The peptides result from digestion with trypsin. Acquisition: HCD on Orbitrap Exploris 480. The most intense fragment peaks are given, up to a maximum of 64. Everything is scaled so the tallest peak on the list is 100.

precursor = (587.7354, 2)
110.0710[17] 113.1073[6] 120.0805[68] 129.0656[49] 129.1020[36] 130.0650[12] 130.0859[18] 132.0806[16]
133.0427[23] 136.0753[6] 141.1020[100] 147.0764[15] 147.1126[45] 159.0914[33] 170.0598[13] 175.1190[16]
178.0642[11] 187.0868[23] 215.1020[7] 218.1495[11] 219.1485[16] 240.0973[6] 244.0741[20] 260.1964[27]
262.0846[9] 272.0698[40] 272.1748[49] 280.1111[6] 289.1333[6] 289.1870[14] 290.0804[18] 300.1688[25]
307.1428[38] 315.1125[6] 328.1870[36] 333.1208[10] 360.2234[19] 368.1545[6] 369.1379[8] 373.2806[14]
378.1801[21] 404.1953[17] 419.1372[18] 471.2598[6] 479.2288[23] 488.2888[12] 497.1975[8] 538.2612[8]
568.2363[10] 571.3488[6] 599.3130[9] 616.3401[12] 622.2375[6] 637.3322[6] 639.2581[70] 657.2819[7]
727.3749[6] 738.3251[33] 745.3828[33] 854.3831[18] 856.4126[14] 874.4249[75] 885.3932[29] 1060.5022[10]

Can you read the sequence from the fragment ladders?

The precursor ion (m/z 587.7354, charge 2+) has a neutral mass of 1173.456 Da.

The y series goes from the C-terminus, and its starting value is water plus a proton (19.018):
y1 147.1126: +128.0948 = K
y2 307.1428: +160.0302 = C(+57.02)
y3 378.1801: +71.0373 = A
y4 479.2288: +101.0487 = T
y5 639.2581: +160.0293 = C(+57.02)
y6 738.3251: +99.0670 = V
y7 885.3932: +147.0681 = F
Mass difference, last y ion to MH+: 289.07 = a gap, perhaps C(+57.02) + E

So far the sequence reads [289.07 Da]FVC(+57.02)TAC(+57.02)K, with masses in place of the unread parts.

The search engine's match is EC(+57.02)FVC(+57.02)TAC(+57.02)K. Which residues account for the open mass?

Gap 289.07 -> EC(+57.02) (289.073)
The peptide's calculated mass is 1173.462 Da.

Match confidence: very high, 99%
Identified fragments:
147.1126: y1
307.1428: y2
378.1801: y3
479.2288: y4
639.2581: y5
738.3251: y6
885.3932: y7
290.0804: b2
129.1020: y1-H2O
130.0859: y1-NH3
289.1333: y2-H2O
622.2375: y5-NH3
272.0698: b2-H2O
419.1372: b3-H2O
262.0846: a2
315.1125: internal-C(+57.02)TA-H2O
333.1208: internal-C(+57.02)TA
120.0805: imm. F
133.0427: imm. C(cam)
Probable second peptide in the scan: LWEEQQAAAK, 2+, precursor 587.30. Ions: y2 218.1495, y3 289.1870, b2 300.1688, y4 360.2234, y6 616.3401, y7 745.3828, y8 874.4249, y9 1060.5022